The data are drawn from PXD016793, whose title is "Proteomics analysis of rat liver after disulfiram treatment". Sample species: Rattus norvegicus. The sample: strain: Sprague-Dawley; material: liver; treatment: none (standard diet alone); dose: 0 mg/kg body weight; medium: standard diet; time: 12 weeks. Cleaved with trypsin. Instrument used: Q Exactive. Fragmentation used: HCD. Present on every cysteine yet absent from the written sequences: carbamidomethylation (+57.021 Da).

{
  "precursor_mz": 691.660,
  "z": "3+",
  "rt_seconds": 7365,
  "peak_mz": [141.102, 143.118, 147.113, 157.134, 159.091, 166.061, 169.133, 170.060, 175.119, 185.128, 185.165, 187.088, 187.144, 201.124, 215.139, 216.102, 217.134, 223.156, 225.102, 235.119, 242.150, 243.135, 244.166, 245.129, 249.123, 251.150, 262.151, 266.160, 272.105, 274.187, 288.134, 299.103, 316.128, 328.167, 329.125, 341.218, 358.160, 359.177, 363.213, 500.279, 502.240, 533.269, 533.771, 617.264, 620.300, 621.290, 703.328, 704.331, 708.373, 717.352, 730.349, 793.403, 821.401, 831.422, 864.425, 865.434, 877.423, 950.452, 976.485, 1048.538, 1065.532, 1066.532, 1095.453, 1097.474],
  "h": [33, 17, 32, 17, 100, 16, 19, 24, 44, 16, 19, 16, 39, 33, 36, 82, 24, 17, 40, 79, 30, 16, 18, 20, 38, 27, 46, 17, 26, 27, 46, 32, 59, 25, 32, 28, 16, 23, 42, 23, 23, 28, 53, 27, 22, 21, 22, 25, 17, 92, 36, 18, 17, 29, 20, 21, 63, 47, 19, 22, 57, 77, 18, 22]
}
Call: KYDVDTLDM(+15.99)VFLDHW(+31.99)K
Reliability: 80%
Observed mass: 2071.958 Da
Ion assignments:
ion	m/z
y1	147.113
immonium W	159.091
y3	502.240
y4	617.264
b5	621.290
b6-H2O	704.331
y5	730.349
y6	877.423
b8	950.452
y7	976.485
b9	1097.474